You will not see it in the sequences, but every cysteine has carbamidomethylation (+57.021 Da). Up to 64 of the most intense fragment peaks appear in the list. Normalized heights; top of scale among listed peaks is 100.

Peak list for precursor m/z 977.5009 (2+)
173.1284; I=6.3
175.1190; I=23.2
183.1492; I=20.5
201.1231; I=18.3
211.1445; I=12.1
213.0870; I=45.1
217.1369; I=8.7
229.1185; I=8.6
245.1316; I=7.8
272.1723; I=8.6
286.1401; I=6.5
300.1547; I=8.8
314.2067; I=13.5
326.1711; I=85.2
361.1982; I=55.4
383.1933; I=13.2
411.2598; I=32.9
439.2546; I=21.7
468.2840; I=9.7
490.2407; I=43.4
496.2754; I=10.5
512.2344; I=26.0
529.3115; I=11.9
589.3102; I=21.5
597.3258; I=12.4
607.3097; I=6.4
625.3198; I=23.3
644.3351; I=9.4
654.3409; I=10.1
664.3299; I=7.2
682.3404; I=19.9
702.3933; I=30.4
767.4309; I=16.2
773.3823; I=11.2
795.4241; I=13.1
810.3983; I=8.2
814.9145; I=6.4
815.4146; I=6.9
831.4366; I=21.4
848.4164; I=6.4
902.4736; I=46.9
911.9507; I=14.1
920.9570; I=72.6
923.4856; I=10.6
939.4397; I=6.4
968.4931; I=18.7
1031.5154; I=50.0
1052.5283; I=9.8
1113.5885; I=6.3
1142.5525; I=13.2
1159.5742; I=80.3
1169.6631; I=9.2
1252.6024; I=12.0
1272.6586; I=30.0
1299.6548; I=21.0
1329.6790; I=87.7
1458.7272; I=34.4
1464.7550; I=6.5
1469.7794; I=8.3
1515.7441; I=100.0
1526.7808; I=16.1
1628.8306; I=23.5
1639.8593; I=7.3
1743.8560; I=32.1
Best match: LPDLGEGLQEAELVEWR - near certain
Modifications: none | Precursor error: +1.5 ppm | Share of listed intensity explained: 88% | Bonds covered: 16 of 16
Marked peaks:
175.1190	y_1
183.1492	a_2
201.1231	int(DL-CO)
211.1445	b_2
213.0870	int(PD)
229.1185	int(DL)
286.1401	int(DLG)
300.1547	int(LGE)
326.1711	b_3
361.1982	y_2
383.1933	int(PDLG)
411.2598	a_4
439.2546	b_4
468.2840	a_5
490.2407	y_3
496.2754	b_5
512.2344	int(PDLGE)
589.3102	y_4
597.3258	a_6
607.3097	b_6-H2O
625.3198	b_6
654.3409	a_7
664.3299	b_7-H2O
682.3404	b_7
702.3933	y_5
767.4309	a_8
795.4241	b_8
814.9145	y_14²⁺
815.4146	y_14²⁺+i
831.4366	y_6
902.4736	y_7
911.9507	y_16-H2O²⁺
920.9570	y_16²⁺
923.4856	b_9
968.4931	prec-H2O²⁺
1031.5154	y_8
1052.5283	b_10
1142.5525	y_9-NH3
1159.5742	y_9
1252.6024	b_12
1272.6586	y_10
1329.6790	y_11
1458.7272	y_12
1464.7550	b_14
1515.7441	y_13
1628.8306	y_14
1743.8560	y_15

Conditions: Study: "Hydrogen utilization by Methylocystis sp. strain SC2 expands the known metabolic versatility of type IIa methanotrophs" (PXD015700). Sample species: Methylocystis hydrogenophila. Sample conditions: strain: SC2; material: cells. Enzyme used for proteolysis: trypsin. The instrument in this experiment was Q Exactive.